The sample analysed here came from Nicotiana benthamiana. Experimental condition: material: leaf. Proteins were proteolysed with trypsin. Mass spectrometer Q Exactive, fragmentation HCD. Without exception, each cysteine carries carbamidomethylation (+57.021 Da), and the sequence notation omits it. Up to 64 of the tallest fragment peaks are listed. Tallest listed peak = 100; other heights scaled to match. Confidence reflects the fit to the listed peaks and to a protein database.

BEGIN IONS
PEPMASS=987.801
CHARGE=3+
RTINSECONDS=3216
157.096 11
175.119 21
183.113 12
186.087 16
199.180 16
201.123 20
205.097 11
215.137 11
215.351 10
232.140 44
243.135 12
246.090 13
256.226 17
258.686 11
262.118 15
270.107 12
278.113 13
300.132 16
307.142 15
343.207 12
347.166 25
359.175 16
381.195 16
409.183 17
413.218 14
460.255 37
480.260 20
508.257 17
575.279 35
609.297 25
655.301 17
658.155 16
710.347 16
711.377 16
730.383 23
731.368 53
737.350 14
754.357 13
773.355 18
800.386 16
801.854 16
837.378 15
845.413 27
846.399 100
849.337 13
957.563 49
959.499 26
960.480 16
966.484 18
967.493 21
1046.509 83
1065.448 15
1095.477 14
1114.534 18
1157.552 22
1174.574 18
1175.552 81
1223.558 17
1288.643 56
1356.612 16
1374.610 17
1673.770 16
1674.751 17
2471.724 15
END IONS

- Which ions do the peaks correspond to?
  175.119 y1, 232.140 y2, 347.166 y3, 460.255 y4, 575.279 y5, 731.368 y7, 846.399 y8, 1046.509 y10, 1175.552 y11, 1288.643 y12, 737.350 y14++, 205.097 b2, 262.118 b3, 409.183 b4, 508.257 b5, 609.297 b6, 1374.610 b13, 1673.770 b16, 1157.552 y11-H2O, 754.357 b7-H2O, 1356.612 b13-H2O, 480.260 a5, 157.096 int. GV, 183.113 int. VT-H2O, 186.087 int. NA, 201.123 int. VT, 215.137 int. IE-CO, 243.135 int. IE, 300.132 int. NNA

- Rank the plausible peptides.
    GFGFVTYSSAEEVNNAIESLDGVDLN[+0.9840]GR - 0.99

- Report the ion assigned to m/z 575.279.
  m/z 575.279: y5, the last 5 residues (DLNGR), charge 1+.

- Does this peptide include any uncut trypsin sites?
  Zero.

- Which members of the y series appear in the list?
  y1, y2, y3, y4, y5, y7, y8, y10, y11, y12 and y14.

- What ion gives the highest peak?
  The ion at m/z 846.399 is y8, corresponding to the last 8 residues (DGVDLNGR), charge 1+.